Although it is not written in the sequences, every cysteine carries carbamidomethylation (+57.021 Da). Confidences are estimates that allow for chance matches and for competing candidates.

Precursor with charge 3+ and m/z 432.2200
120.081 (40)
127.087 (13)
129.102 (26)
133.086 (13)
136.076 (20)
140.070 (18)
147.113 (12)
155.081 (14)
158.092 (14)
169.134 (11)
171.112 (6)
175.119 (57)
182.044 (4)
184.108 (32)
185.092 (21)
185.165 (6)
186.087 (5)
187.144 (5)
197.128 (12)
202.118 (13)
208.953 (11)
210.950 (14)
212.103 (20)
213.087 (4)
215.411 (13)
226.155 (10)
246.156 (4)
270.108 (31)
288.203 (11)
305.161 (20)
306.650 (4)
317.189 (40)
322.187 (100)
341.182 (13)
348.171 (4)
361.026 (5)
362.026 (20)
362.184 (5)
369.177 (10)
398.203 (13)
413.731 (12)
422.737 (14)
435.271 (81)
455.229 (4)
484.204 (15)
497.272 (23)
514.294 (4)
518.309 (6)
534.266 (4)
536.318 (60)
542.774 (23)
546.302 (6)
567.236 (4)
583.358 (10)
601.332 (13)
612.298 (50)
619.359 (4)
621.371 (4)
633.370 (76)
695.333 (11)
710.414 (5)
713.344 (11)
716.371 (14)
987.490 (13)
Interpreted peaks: 120.08 is imm. F, 127.09 is PG-28 internal, 133.09 is b3-18^2, 155.08 is PG internal, 158.09 is y1-17, 175.12 is y1, 226.16 is b2, 270.11 is PGD internal, 305.16 is y2-17, 306.65 is b6^2, 322.19 is y2, 369.18 is PGDV internal, 398.20 is b4, 435.27 is y3, 484.20 is PGDVD internal, 497.27 is b5, 518.31 is y4-18, 536.32 is y4, 612.30 is b6, 619.36 is y5-64, 695.33 is b7-64
What it could be:
1. KPGDVDM[+15.9949]TIFR	99%
Modifications: oxidation on M7; Formula: C56H91N15O18S; Explained intensity: 51%; Backbone bonds with an ion: 8 of 10; Precursor neutral mass: 1293.638 Da

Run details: Proteins were subjected to digestion with trypsin. Instrument | Q Exactive HF.